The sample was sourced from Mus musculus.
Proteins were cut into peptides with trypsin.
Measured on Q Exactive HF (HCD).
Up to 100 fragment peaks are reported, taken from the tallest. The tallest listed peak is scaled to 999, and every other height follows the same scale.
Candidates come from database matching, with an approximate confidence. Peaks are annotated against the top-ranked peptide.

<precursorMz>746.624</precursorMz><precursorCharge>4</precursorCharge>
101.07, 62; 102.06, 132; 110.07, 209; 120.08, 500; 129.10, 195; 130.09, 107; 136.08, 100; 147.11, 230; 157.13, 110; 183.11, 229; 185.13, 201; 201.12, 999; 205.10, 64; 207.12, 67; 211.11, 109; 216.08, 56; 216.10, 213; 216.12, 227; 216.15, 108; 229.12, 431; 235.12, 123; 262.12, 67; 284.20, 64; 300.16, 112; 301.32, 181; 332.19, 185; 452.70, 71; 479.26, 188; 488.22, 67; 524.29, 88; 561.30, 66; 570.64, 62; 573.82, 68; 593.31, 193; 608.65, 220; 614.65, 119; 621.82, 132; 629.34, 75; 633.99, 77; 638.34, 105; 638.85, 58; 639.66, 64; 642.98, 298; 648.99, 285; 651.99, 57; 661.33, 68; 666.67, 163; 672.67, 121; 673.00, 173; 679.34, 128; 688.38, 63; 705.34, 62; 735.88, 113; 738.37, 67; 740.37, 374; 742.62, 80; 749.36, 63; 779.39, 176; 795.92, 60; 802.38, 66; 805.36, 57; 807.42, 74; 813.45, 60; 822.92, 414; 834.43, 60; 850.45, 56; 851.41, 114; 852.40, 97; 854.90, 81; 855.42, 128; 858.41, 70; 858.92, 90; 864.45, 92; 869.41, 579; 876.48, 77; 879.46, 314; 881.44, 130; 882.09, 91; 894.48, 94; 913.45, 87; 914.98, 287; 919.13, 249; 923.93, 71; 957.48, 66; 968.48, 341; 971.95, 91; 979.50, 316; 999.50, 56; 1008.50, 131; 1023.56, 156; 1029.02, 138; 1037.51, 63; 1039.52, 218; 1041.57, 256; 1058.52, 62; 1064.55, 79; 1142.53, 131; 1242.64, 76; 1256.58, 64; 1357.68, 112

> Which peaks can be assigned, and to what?
147.11 is y1; 332.19 is y3; 479.26 is y4; 593.31 is y5; 740.37 is y6; 869.41 is y7; 968.48 is y8; 1039.52 is y9; 1142.53 is y10; 1256.58 is y11; 805.36 is y14 2+; 854.90 is y15 2+; 971.95 is y17 2+; 881.44 is y23 3+; 919.13 is y24 3+; 229.12 is b2; 1041.57 is b9; 638.34 is b11 2+; 795.92 is b14 2+; 864.45 is b15 2+; 614.65 is b16 3+; 648.99 is b17 3+; 1008.50 is b18 2+; 672.67 is b18 3+; 129.10 is y1-H2O; 130.09 is y1-NH3; 211.11 is b2-H2O; 1023.56 is b9-H2O; 561.30 is b10-NH3 2+; 629.34 is b11-H2O 2+; 999.50 is b18-H2O 2+; 102.06 is a1; 201.12 is a2; 157.13 is internal-LA-CO; 185.13 is internal-LA; 205.10 is internal-FG; 207.12 is internal-PH-CO; 235.12 is internal-PH; 262.12 is internal-FN; 284.20 is internal-VLA; 300.16 is internal-LAD; 101.07 is imm(Q); 110.07 is imm(H); 120.08 is imm(F); 673.00 is b18 3+ isotope

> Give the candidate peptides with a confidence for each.
EVLADRPLFPHVLCHNCAVEFNFGQK, probability 99%

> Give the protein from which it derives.
Heterogeneous nuclear ribonucleoprotein U (Hnrnpu, Q8VEK3), residues 413 to 438.

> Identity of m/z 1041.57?
The peak at m/z 1041.57 is b9: the first 9 residues (EVLADRPLF), charge 1+.

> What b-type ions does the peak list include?
b2, b9, b11, b14, b15, b16, b17 and b18.

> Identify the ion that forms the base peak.
It is a2 at m/z 201.12: the first 2 residues (EV), charge 1+, minus CO.